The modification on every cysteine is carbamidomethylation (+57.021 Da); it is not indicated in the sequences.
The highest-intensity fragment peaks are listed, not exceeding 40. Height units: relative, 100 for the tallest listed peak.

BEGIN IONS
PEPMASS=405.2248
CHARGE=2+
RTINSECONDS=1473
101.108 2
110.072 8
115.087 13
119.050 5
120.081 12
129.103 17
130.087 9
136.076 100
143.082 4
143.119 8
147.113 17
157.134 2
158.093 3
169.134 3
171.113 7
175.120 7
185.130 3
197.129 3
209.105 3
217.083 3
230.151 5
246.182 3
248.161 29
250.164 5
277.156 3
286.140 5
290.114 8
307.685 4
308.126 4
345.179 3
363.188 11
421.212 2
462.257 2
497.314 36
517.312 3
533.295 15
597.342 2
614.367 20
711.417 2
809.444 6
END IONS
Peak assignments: y1 at 147.113, y2 at 248.161, y3 at 363.188, y4 at 462.257, y5 at 533.295, b2 at 277.156, y1-H2O at 129.103, y1-NH3 at 130.087, y2-H2O at 230.151, y3-H2O at 345.179, prec at 809.444, internal-AV-CO at 143.119, internal-IA-CO at 157.134, internal-AV at 171.113, internal-IA at 185.130, internal-DT at 217.083, internal-AVD at 286.140, immonium K at 101.108, immonium Y at 136.076
What it could be:
- YIAVDTK - 0.99
Elemental formula: C37H60N8O12; Cleavages seen: 5 of 6; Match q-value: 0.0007; From protein: Peptidase T (HMPREF9195_00208, A0AA87NU30); Residues: 10-16; Precursor neutral mass: 808.435 Da; Residues whose order the peaks leave open: Y1-I2

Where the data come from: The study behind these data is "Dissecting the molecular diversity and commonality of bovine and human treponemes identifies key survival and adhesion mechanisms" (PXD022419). Sample details: material: cell pellet. Digestion was done with trypsin. Acquisition instrument: Q Exactive.